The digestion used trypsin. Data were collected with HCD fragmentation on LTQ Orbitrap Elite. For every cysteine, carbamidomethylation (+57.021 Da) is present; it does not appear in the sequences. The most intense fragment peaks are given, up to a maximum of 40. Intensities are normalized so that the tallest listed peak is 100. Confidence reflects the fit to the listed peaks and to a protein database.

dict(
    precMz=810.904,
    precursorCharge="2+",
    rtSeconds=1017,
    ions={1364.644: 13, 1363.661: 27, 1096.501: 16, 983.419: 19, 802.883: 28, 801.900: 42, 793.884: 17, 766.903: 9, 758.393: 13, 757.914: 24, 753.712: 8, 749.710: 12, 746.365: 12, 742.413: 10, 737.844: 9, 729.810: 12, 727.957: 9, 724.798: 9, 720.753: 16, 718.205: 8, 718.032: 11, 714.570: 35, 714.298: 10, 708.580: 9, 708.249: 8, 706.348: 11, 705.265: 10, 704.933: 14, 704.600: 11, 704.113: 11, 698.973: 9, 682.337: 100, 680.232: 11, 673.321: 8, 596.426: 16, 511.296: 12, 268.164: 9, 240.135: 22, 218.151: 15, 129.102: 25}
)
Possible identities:
- EKPAVLGHDEAAYAK + a sodium ion in place of a proton (+21.982 Da) (site open) [0.40]
Ion assignments:
218.15 → y2
983.42 → y9
1096.50 → y10
1363.66 → y13
682.34 → y13^2
737.84 → b14^2
129.10 → y1-H2O
673.32 → y13-H2O^2
240.14 → b2-H2O
801.90 → precursor-H2O^2
268.16 → int. PAV